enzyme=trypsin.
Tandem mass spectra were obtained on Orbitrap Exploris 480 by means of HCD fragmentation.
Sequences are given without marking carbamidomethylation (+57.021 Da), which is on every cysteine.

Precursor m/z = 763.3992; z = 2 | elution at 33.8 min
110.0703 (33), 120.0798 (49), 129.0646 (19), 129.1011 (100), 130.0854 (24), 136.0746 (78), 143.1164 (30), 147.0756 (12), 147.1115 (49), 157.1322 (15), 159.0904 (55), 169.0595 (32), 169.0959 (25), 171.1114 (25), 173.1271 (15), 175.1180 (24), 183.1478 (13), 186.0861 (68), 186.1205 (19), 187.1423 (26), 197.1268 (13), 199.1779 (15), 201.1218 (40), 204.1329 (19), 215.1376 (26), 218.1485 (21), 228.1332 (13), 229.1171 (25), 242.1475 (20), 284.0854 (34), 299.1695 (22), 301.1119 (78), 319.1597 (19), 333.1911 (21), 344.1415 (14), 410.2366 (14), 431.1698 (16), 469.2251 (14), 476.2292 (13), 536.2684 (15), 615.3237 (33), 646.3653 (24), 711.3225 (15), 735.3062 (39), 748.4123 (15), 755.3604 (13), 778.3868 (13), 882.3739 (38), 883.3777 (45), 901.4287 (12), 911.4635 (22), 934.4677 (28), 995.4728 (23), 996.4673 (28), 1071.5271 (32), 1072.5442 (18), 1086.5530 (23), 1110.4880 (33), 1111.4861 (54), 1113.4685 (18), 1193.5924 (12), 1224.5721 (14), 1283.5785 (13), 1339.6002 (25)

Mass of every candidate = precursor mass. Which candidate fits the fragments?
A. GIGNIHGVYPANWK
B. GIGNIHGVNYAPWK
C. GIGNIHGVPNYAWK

Chosen: A (GIGNIHGVYPANWK). Compare the matched b and y ions: 12 for A, 10 for B and 10 for C.

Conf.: 0.99
Ions assigned: immonium H (110.0703); y1-H2O+ (129.1011); y1-NH3+ (130.0854); immonium Y (136.0746); a2+ (143.1164); y1+ (147.1115); immonium W (159.0904); b2+ (171.1114); b3+ (228.1332); y2+ (333.1911); y9++ (536.2684); y5+ (615.3237); b8+ (748.4123); y6+ (778.3868); b9+ (911.4635); y8+ (934.4677); y9+ (1071.5271); b12+ (1193.5924)